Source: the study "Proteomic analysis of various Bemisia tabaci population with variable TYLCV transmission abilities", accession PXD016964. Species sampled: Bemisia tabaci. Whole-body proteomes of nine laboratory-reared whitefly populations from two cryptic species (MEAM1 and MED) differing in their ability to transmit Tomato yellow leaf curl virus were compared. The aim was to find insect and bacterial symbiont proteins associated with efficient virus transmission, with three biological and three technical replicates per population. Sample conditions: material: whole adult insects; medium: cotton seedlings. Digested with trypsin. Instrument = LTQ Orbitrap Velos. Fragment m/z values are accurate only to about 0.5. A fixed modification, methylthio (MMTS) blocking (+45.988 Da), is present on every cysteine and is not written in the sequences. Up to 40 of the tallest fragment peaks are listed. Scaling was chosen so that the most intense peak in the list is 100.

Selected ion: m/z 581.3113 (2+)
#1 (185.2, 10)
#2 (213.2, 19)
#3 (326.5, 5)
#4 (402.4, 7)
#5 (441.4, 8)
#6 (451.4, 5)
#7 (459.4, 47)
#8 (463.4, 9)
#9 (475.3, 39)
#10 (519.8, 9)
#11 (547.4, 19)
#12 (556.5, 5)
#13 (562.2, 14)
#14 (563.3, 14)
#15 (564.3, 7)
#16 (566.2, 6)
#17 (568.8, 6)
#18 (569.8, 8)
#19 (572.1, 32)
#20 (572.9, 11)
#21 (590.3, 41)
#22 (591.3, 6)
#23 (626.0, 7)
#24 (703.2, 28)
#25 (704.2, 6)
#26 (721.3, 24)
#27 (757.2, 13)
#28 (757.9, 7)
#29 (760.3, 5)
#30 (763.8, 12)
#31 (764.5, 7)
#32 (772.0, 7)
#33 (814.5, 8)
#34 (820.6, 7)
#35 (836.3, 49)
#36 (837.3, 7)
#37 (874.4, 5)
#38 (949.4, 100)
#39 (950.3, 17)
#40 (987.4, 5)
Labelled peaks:
402.4: y3 +NIR
459.4: y4 +G
590.3: y5 +M
721.3: y6 +M
836.3: y7 +D
949.4: y8 +I
475.3: y8 2+
213.2: b2 +LV
441.4: b4 +ID
703.2: b6 +MM
760.3: b7 +G
874.4: b8 +N
987.4: b9 +I
185.2: a2
591.3: y5 13C
704.2: b6 13C
837.3: y7 13C
950.3: y8 13C
Likeliest peptide: LVIDMMGNIR
ID confidence: confident, 99%
Runners-up: none
Modified residues: none
Cleavages seen: 8 of 9
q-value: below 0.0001
Source protein: hydroxyacylglutathione hydrolase (BEMITA_LOCUS2616, A0A9P0A334)
Protein positions: 296-305
Protein's organism: Bemisia tabaci
Observed mass: 1160.608 Da
Stretches of unproven order: L1-V2